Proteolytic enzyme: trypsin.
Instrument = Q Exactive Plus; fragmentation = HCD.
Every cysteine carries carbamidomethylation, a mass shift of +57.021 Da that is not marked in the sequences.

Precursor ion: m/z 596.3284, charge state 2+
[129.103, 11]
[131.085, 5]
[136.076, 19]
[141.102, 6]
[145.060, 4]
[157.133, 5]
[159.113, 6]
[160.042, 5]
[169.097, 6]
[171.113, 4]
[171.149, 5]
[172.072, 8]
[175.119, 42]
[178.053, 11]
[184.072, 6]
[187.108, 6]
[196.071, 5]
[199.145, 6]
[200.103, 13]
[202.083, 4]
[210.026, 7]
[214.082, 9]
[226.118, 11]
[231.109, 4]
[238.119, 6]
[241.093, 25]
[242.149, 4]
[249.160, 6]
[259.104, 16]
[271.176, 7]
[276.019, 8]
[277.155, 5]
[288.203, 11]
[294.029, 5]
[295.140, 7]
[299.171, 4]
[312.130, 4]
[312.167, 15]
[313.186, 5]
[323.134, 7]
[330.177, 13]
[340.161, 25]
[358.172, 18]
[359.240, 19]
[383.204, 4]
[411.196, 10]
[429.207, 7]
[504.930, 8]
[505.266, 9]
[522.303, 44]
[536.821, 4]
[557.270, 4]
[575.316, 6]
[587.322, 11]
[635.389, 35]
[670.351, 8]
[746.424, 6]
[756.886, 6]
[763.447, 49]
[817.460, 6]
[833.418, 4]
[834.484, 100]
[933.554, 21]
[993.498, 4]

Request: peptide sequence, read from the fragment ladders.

Precursor m/z = 596.3284, charge = 2+, neutral mass = 1190.642 Da.

y series from the C-terminal end, starting value H2O + H+ (19.018):
y1 175.119: +156.101 = R
y2 288.203: +113.084 = L/I
y3 359.240: +71.037 = A
y4 522.303: +163.063 = Y
y5 635.389: +113.086 = L/I
y6 763.447: +128.058 = Q
y7 834.484: +71.037 = A
y8 933.554: +99.070 = V
Between the last y ion and the whole peptide (MH+): 258.10 = perhaps E + E

The b-ion series, read from the N-terminus, with a start of 1.007 (one proton):
b? 172.072: +171.065 = maybe G + N; order not shown
b? 259.104: +87.032 = S
b? 358.172: +99.068 = V
b? 429.207: +71.035 = A
b? 557.270: +128.063 = Q
b? 670.351: +113.081 = L/I
b? 833.418: +163.067 = Y
Going from the last b ion to the whole peptide (MH+ minus water): 340.22 = an unread stretch

Putting the steps together: [gap 171.065]SVAQLYALR. This is not a full sequence. Any L could be I.

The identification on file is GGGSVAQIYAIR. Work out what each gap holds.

171.065 = GGG (calculated 171.064)
Peptide mass: 1190.641 Da (calculated).

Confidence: 99%
Fragment ions:
- 834.484: y7
- 763.447: y6
- 522.303: y4
- 175.119: y1
- 635.389: y5
- 340.161: b5-H2O
- 241.093: b4-H2O
- 933.554: y8
- 359.240: y3
- 136.076: Y immonium
- 358.172: b5
- 259.104: b4
- 200.103: AQ internal
- 330.177: a5
- 288.203: y2
- 587.322: prec-H2O 2+
- 411.196: b6-H2O
- 172.072: b3
- 670.351: b8
- 271.176: y2-NH3
- 429.207: b6
- 159.113: SV-CO internal
- 817.460: y7-NH3
- 249.160: IY-CO internal
- 184.072: GGS-H2O internal
- 169.097: SV-H2O internal
- 746.424: y6-NH3
- 187.108: SV internal
- 277.155: IY internal
- 313.186: AQI internal
- 242.149: QI internal
- 833.418: b9
- 202.083: GGS internal
- 231.109: a4
- 171.113: VA internal
- 557.270: b7
- 145.060: GS internal
- 299.171: VAQ internal